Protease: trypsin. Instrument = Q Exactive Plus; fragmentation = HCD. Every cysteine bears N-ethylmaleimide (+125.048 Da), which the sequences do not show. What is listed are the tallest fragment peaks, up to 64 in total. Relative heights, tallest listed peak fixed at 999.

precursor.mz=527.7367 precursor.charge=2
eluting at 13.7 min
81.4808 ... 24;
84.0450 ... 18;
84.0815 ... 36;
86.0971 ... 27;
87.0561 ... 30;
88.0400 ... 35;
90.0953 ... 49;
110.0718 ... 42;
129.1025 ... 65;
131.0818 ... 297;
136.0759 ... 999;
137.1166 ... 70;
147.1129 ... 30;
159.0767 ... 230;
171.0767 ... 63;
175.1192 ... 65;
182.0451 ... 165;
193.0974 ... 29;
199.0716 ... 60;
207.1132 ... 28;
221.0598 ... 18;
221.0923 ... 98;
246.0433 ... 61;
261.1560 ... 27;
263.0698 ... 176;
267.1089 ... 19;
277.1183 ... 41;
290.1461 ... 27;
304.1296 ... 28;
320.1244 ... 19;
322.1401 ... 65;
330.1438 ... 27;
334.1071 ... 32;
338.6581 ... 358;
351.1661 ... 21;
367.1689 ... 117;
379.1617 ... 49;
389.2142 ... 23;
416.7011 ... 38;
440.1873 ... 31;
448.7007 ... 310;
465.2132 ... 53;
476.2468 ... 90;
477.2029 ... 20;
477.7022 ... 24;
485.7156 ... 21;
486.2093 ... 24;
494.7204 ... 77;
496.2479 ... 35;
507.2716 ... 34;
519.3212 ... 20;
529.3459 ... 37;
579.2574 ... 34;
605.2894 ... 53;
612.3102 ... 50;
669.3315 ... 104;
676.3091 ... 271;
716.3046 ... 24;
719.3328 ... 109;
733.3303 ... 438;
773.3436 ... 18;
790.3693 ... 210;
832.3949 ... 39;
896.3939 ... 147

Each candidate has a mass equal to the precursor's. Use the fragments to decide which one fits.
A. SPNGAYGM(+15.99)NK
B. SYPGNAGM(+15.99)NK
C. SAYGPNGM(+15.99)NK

Answer: C
Ion matches (b and y): 3 for A, 3 for B and 13 for C.

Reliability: 99%
Fragment annotation: 136.0759 imm(Y) | 733.3303 y7 | 338.6581 y6++ | 448.7007 y8++ | 131.0818 a2 | 676.3091 y6 | 159.0767 b2 | 896.3939 y8 | 367.1689 y7++ | 669.3315 y7-CH4SO | 221.0923 int(YG) | 322.1401 b3 | 129.1025 y1-H2O | 465.2132 y4 | 612.3102 y6-CH4SO | 379.1617 b4 | 832.3949 y8-CH4SO | 416.7011 y8-CH4SO++ | 84.0815 imm(K-NH3) | 579.2574 y5 | 440.1873 y8-NH3++ | 147.1129 y1 | 87.0561 imm(N) | 193.0974 int(YG-CO) | 304.1296 b3-H2O | 330.1438 y6-NH3++ | 261.1560 y2 | 716.3046 y7-NH3 | 351.1661 a4